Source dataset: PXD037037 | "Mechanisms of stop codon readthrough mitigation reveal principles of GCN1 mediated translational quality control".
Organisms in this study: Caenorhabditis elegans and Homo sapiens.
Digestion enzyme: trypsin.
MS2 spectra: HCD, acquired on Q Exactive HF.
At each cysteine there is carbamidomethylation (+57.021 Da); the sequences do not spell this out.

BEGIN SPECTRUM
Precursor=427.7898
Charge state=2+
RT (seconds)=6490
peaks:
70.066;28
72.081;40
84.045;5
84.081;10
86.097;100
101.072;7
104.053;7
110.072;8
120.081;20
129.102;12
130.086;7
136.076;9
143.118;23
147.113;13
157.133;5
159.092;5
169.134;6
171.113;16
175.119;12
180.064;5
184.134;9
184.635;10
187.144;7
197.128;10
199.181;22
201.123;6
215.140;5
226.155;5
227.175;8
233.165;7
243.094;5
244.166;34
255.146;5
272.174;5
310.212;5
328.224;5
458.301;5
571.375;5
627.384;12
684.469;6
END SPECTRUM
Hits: {"VALLTLPK": "confident, 99%"}
PTMs: none
Matched intensity: 71%
Bond coverage: 5 of 7
Source protein: Arrestin_N domain-containing protein (CELE_M01F1.9, Q7YWW8)
Species: Caenorhabditis elegans
Precursor neutral mass: 853.565 Da
Explained peaks:
P immonium: 70.066
V immonium: 72.081
K-NH3 immonium: 84.081
L/I immonium: 86.097
y1-H2O: 129.102
y1-NH3: 130.086
a2: 143.118
y1: 147.113
b2: 171.113
LT-CO internal: 187.144
LT-H2O internal: 197.128
LL-CO internal: 199.181
LT internal: 215.140
y2-H2O: 226.155
LL internal: 227.175
y2: 244.166
LLT-H2O internal: 310.212
LLT internal: 328.224
y4: 458.301
y5: 571.375
y6: 684.469